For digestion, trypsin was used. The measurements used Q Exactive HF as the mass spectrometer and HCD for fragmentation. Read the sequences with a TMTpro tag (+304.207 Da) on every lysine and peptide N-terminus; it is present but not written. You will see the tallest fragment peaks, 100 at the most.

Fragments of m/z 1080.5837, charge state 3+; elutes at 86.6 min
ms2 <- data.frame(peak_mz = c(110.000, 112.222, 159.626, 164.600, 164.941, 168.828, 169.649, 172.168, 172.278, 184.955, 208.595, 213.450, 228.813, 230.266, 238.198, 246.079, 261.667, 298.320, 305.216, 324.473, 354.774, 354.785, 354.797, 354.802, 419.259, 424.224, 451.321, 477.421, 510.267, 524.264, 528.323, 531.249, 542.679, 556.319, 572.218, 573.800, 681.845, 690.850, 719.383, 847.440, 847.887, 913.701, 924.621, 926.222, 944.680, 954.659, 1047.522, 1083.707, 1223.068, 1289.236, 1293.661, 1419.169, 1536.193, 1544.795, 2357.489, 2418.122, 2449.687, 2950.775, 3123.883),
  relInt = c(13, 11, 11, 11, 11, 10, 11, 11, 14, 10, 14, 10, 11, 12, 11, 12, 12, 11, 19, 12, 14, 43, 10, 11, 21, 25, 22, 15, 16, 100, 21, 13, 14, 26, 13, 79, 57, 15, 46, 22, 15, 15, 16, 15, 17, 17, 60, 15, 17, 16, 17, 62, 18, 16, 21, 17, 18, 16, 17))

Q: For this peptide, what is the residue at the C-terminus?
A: Lysine, i.e. K.

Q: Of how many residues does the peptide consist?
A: The peptide is 20 residues long.

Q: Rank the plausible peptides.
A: NHYQAEVFSVNFAESEEAKK - 0.99

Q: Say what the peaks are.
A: y1 451.321; y3 954.659; y4 1083.707; b1 419.259; b2 556.319; b3 719.383; b4 847.440; b4^2+ 424.224; b6 1047.522; b6^2+ 524.264; b7^2+ 573.800; b8 1293.661; b9^2+ 690.850; b9-18^2+ 681.845; a2 528.323; whole tag 305.216

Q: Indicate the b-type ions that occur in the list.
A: b1, b2, b3, b4, b6, b7, b8 and b9.

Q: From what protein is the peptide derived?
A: Alpha-1-antitrypsin 1-1 (Serpina1a, P07758), residues 154 to 173; number of other genes with the same peptide: 4.

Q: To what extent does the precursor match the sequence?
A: The error is +6.6 ppm relative to the theoretical m/z of 1080.5766.